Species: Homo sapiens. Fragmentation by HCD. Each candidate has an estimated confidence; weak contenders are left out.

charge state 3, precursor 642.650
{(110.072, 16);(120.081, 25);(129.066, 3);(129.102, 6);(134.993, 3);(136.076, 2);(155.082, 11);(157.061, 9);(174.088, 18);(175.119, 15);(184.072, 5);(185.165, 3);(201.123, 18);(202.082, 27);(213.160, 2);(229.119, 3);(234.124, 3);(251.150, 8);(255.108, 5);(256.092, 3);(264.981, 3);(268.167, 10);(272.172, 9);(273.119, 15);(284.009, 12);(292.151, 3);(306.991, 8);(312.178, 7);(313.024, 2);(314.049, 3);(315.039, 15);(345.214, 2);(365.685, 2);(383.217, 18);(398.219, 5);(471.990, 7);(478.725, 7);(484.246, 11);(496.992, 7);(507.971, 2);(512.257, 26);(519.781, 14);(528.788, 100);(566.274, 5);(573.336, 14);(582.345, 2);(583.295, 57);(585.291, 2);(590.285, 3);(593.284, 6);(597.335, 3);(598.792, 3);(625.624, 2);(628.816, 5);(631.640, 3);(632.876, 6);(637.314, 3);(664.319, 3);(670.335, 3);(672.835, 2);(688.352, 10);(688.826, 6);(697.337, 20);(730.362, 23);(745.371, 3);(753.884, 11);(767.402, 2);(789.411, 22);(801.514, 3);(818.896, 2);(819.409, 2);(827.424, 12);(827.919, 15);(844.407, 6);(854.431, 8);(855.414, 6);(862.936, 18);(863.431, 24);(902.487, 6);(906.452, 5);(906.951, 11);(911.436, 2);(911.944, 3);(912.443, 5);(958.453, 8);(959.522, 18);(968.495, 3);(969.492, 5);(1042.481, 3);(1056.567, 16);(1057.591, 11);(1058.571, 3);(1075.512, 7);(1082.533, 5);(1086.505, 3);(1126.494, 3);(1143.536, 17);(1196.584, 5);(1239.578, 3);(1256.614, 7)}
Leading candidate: NSAFLHLGQNNFAEAHR
How sure: very high, 99%
Also possible: none
Molecular formula: C84H124N28O25; Intensity explained: 51%; Protein match: Trafficking protein particle complex subunit 12 (TRAPPC12, Q8WVT3); Residues the ladder does not order: none
Ions assigned: 175.119 [y_1]; 312.178 [y_2]; 383.217 [y_3]; 512.257 [y_4]; 583.295 [y_5]; 292.151 [y_5^2]; 730.362 [y_6]; 365.685 [y_6^2]; 844.407 [y_7]; 958.453 [y_8]; 1086.505 [y_9]; 1143.536 [y_10]; 1256.614 [y_11]; 628.816 [y_11^2]; 697.337 [y_12^2]; 753.884 [y_13^2]; 827.424 [y_14^2]; 862.936 [y_15^2]; 906.452 [y_16^2]; 202.082 [b_2]; 273.119 [b_3]; 670.335 [b_6]; 968.495 [b_9]; 1082.533 [b_10]; 1196.584 [b_11]; 598.792 [b_11^2]; 566.274 [y_5-17]; 1126.494 [y_10-17]; 1239.578 [y_11-17]; 688.826 [y_12-17^2]; 745.371 [y_13-17^2]; 818.896 [y_14-17^2]; 854.431 [y_15-17^2]; 184.072 [b_2-18]; 255.108 [b_3-18]; 256.092 [b_3-17]; 590.285 [b_11-17^2]; 174.088 [a_2]; 251.150 [int(LH)]; 398.219 [int(FLH)]; 110.072 [imm. H]; 120.081 [imm. F]; 827.919 [y_14^2 13C]; 863.431 [y_15^2 13C]